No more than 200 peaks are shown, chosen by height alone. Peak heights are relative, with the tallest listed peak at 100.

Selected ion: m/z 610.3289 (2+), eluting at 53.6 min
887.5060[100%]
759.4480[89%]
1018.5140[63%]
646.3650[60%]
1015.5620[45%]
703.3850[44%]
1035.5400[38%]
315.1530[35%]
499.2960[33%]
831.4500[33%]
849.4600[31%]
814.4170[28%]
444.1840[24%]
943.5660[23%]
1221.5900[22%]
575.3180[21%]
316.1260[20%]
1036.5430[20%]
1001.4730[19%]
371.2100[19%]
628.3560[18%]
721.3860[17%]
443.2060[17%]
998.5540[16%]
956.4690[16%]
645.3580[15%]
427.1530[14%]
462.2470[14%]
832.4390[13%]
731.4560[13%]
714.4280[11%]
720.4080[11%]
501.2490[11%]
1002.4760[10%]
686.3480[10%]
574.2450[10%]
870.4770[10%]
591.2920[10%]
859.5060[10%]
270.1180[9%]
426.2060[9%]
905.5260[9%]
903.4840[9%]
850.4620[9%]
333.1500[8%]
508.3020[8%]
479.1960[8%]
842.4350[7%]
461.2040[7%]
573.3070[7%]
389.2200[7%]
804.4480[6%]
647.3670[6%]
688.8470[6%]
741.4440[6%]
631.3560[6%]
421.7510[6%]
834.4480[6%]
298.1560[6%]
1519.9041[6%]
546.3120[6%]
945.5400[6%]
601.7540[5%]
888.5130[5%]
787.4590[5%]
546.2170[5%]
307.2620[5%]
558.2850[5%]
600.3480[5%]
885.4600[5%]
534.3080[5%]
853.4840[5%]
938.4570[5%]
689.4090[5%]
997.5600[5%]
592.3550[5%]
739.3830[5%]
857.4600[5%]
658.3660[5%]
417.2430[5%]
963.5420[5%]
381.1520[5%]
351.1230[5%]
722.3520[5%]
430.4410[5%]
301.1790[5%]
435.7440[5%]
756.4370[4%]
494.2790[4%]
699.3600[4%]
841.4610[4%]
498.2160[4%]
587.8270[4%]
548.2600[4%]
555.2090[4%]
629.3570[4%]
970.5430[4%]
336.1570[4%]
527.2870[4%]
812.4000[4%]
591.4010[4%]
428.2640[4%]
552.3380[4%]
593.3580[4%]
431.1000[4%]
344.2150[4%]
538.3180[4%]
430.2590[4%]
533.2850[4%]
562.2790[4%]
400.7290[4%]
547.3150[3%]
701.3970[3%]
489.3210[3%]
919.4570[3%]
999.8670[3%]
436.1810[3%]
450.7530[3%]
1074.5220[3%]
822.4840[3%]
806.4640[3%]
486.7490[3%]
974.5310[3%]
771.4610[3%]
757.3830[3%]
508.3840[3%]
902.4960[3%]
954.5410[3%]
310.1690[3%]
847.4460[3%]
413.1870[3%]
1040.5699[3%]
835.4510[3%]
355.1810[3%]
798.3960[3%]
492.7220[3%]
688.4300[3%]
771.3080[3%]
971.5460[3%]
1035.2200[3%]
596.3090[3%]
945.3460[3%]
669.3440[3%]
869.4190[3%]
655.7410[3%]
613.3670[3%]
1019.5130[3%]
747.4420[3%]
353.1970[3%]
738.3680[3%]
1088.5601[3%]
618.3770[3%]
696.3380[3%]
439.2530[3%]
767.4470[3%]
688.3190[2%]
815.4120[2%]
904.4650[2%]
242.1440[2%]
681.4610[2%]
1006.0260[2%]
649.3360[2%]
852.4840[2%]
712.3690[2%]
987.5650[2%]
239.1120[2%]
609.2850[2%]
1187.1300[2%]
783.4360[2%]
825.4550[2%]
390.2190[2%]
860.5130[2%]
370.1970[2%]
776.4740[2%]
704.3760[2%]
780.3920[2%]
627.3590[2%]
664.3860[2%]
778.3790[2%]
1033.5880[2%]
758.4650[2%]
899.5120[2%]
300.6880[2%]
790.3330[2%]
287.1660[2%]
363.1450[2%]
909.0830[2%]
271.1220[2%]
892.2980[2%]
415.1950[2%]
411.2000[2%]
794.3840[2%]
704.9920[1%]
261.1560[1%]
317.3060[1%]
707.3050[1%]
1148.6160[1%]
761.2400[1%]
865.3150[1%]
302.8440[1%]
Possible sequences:
1. ALWKFIQQW (very strong, 99%)
Modifications: none
Chemical formula: C62H86N14O12
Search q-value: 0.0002
Protein: Peflin (PEF1, Q9UBV8)
Organism: Homo sapiens
Observed mass: 1218.643 Da
Interpreted peaks: 242.14 (int. IQ), 261.16 (int. FI), 316.13 (y2-NH3), 333.15 (y2), 353.20 (b3-H2O), 371.21 (b3), 389.22 (int. FIQ), 390.22 (int. FIQ 13C), 428.26 (int. LWK), 435.74 (b7-NH3++), 443.21 (y3-H2O), 444.18 (y3-NH3), 461.20 (y3), 462.25 (int. WKF), 499.30 (b4), 508.30 (b8++), 618.38 (a5), 628.36 (b5-H2O), 629.36 (b5-H2O 13C), 646.37 (b5), 647.37 (b5 13C), 721.39 (y5), 731.46 (a6), 741.44 (b6-H2O), 759.45 (b6), 832.44 (y6-NH3), 849.46 (y6), 850.46 (y6 13C), 859.51 (a7), 860.51 (a7 13C), 870.48 (b7-NH3), 887.51 (b7), 888.51 (b7 13C), 987.57 (a8), 997.56 (b8-H2O), 998.55 (b8-NH3), 1015.56 (b8), 1018.51 (y7-NH3), 1019.51 (y7-NH3 13C), 1035.54 (y7), 1036.54 (y7 13C), 1148.62 (y8)

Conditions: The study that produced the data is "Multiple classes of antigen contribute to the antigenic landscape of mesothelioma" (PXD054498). The sample comes from Homo sapiens. Sample conditions: material: pleural effusion cells; clinical group: epithelioid malignant pleural mesothelioma; extract: HLA class I peptides (W6/32 immunoprecipitation). Digestion protocol: none (no protease). For these measurements the instrument was Bruker Daltonics timsTOF series.